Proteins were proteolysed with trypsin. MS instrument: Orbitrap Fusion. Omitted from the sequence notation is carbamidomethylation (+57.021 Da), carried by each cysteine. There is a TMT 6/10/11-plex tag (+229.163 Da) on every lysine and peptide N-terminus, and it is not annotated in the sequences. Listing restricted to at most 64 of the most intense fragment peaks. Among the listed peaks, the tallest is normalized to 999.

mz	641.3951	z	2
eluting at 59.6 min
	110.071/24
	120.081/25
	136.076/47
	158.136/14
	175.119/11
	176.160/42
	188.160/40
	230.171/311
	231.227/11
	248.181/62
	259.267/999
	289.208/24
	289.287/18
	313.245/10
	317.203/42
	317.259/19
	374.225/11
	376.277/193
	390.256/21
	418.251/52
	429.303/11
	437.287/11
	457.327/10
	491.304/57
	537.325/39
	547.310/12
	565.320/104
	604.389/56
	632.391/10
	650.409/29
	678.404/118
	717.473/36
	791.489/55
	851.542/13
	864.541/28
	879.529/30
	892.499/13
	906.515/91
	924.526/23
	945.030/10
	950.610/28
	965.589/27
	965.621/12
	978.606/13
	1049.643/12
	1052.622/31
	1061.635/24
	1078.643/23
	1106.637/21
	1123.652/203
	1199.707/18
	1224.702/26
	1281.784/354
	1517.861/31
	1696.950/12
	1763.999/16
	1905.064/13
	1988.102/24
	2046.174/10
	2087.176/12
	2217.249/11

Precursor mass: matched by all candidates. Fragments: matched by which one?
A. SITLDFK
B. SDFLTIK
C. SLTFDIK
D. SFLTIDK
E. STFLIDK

E, sequence STFLIDK. Matched b and y ions by option: 4 for A, 4 for B, 6 for C, 8 for D and 12 for E.

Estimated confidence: 0.99
What each peak is:
120.081,immonium F
230.171,tag ion
289.208,a1
317.203,b1
376.277,y1
390.256,a2
418.251,b2
491.304,y2
537.325,a3
547.310,b3-H2O
565.320,b3
604.389,y3
632.391,precursor-H2O 2+
650.409,a4
678.404,b4
717.473,y4
791.489,b5
864.541,y5
906.515,b6
965.589,y6
1281.784,precursor